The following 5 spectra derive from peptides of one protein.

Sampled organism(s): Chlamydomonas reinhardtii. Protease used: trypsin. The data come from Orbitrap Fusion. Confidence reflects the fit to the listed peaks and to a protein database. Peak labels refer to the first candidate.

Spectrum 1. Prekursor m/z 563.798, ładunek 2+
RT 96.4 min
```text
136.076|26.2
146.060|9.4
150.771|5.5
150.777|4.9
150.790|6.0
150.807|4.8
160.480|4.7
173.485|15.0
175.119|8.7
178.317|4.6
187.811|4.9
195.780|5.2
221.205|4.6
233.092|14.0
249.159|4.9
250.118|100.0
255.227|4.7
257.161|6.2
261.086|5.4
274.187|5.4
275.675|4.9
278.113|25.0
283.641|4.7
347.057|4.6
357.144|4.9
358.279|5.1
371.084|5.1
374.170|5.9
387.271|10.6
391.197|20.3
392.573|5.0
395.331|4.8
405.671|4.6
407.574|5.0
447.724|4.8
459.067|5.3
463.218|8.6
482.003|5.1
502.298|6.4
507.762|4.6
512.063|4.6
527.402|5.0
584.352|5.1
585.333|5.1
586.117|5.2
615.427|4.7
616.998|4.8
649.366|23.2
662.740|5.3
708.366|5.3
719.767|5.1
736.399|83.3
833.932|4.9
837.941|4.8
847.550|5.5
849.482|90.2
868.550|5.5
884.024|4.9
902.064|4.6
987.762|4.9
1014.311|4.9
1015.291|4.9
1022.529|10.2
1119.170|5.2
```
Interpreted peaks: immonium Y (136.076), y1 (175.119), a2 (250.118), y2-NH3 (257.161), b2-NH3 (261.086), y2 (274.187), b2 (278.113), b3-NH3 (374.170), y3 (387.271), b3 (391.197), LSFD internal (463.218), y4 (502.298), y5 (649.366), y6 (736.399), y7 (849.482)
Peptide matches:
#1 NYLSFDIVR (secure, 99%)

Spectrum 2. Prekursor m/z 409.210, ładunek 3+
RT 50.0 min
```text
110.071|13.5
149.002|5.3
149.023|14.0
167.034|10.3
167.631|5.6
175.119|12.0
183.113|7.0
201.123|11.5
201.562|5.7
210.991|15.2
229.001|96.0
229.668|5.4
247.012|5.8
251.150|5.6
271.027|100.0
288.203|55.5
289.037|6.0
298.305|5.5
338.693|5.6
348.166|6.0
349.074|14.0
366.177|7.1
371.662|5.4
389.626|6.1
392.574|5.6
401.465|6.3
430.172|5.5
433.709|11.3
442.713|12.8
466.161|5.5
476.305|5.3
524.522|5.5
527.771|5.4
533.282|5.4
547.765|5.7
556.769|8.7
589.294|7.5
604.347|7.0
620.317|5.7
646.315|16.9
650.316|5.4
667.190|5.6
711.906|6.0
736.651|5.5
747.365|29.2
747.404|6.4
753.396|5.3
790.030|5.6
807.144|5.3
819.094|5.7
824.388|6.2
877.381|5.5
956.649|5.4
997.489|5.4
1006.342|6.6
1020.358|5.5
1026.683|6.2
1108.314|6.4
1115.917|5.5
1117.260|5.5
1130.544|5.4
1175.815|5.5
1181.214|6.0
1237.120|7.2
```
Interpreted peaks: immonium H (110.071), y1 (175.119), a2 (201.123), y2 (288.203), DIH internal (366.177), y8-H2O²⁺ (433.709), y8²⁺ (442.713), y10-H2O²⁺ (547.765), y10²⁺ (556.769), y5 (589.294), y6 (646.315), y7 (747.365)
Peptide matches:
#1 LDIHTGGEDLR (secure, 99%)

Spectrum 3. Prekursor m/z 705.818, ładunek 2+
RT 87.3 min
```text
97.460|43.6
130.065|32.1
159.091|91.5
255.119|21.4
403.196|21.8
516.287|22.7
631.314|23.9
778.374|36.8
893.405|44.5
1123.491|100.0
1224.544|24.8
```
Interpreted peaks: immonium W (159.091), y3 (403.196), y4 (516.287), y5 (631.314), y6 (778.374), y7 (893.405), y9 (1123.491), y10 (1224.544)
Peptide matches:
#1 WTTEDFDLNNR (secure, 99%)

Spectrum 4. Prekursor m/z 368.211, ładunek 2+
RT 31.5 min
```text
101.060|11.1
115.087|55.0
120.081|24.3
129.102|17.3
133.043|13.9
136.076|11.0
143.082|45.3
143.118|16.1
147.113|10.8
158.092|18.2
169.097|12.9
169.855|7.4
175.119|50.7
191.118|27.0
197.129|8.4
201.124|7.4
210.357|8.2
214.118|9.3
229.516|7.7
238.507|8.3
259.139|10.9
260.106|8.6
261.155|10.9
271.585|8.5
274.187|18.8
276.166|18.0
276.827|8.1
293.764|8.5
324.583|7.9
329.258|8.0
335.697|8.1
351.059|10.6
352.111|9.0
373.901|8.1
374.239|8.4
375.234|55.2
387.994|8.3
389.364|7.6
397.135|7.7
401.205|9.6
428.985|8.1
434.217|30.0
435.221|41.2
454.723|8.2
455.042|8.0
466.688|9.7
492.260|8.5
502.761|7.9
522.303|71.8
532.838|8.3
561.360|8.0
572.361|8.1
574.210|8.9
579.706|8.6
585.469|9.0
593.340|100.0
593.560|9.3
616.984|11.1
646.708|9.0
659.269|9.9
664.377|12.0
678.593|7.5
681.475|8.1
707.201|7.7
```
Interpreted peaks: a2 (115.087), immonium F (120.081), b2 (143.082), y1-NH3 (158.092), y1 (175.119), VT internal (201.124), b3 (214.118), y2-NH3 (259.139), y2 (276.166), y3 (375.234), y4 (522.303), y5 (593.340), y6 (664.377)
Peptide matches:
#1 AAAFVTR (secure, 99%)

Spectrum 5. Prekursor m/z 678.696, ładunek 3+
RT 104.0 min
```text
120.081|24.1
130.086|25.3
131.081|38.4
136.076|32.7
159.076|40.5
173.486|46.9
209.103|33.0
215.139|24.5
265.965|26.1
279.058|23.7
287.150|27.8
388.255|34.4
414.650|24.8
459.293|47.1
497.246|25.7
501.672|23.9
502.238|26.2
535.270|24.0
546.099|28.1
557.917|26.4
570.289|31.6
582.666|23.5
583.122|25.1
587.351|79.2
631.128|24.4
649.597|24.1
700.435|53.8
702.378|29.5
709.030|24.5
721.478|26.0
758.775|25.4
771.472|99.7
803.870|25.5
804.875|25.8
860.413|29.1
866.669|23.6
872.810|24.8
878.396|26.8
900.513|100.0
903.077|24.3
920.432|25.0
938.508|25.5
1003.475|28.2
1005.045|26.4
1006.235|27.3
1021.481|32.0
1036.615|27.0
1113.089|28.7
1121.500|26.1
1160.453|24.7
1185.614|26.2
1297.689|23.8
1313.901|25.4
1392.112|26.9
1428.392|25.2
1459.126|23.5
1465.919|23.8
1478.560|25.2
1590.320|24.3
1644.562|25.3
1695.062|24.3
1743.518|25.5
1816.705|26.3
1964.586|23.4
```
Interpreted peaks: immonium F (120.081), y1-NH3 (130.086), a2 (131.081), b2 (159.076), y4 (388.255), y5 (459.293), b9-H2O²⁺ (502.238), y6 (587.351), y7 (700.435), y8 (771.472), y9 (900.513), b8 (920.432), y17²⁺ (938.508), b9-H2O (1003.475), b9 (1021.481)
Peptide matches:
#1 SAEEVKEFTIEAIQAGIAK (secure, 99%)

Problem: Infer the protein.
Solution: cysteine--tRNA ligase (CHLRE_03g169850v5, A0A2K3DWZ7).

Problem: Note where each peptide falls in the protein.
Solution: NYLSFDIVR (69-77), SAEEVKEFTIEAIQAGIAK (120-138), LDIHTGGEDLR (380-390), WTTEDFDLNNR (505-515), AAAFVTR (568-574).

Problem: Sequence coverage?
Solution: 57/861 residues (7%).